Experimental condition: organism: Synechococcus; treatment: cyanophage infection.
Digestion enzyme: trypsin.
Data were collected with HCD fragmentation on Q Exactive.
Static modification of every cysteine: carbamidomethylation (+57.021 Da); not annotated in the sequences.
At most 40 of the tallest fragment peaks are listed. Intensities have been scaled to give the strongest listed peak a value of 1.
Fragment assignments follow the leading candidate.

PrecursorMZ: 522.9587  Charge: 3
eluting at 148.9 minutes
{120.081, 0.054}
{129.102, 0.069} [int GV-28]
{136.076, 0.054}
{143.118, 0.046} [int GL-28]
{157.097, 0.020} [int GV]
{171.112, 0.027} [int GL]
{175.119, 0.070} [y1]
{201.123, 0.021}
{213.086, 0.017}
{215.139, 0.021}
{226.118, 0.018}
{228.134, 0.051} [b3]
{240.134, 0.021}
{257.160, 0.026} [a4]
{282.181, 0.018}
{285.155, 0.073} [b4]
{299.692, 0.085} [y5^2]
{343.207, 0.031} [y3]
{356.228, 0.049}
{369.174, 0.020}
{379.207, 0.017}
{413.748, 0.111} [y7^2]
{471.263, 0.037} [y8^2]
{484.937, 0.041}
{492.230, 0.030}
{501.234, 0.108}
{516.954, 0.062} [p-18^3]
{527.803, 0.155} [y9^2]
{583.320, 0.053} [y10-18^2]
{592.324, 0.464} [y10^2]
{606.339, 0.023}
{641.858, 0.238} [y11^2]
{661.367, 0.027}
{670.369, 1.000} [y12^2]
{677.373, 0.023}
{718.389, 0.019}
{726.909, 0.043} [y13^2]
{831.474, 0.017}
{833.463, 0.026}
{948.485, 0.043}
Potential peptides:
  GGLGVELDLDRVPAR 99%
Modifications: none
Chemical formula: C67H115N21O22
Mass error: +1.1 ppm
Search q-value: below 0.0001